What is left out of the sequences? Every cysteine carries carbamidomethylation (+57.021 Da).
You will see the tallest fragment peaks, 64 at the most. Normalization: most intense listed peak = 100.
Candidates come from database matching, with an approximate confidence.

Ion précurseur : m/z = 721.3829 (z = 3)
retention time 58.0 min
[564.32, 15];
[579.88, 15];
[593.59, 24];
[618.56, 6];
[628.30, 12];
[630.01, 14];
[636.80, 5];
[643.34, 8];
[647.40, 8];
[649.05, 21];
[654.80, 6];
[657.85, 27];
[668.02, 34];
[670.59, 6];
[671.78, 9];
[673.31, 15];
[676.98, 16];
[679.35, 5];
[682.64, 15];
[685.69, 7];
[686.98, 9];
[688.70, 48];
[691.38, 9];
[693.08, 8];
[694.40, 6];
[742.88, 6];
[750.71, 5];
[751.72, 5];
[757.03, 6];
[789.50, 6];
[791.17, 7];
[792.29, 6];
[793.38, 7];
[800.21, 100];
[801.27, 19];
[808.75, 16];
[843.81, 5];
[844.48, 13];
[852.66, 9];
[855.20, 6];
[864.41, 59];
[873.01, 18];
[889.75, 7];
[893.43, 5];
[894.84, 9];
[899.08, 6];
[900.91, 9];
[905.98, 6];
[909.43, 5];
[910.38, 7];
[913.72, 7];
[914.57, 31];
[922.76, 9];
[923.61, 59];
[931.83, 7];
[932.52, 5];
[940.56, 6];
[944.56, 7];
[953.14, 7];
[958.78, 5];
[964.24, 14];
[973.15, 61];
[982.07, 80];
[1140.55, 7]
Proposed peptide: SLGSNSGATRARIVIDKCGTV (0.99)
Formula: C88H156N30O31S; Theoretical neutral mass: 2161.1273 Da; Share of listed intensity explained: 23%; Bond coverage: 8 of 20; From protein: Peptidyl-prolyl cis-trans isomerase (ppi1, P18253); Residues: 142-162; Stretches of unproven order: S1-G3, S4-N5, S6-T9, R10-R12, I13-I15, C18-T20
Marked peaks: 564.32: y5, 579.88: b12^2+, 679.35: y6, 682.64: b20^3+, 694.40: y12^2+, 800.21: b16^2+, 852.66: y16^2+, 864.41: b17^2+, 953.14: y18^2+

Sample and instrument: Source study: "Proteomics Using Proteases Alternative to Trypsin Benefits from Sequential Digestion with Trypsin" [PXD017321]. Origin (species): Schizosaccharomyces pombe OY26. Which instrument and fragmentation? LTQ Orbitrap Elite and CID. MS2 resolution: low (0.5 m/z tolerance).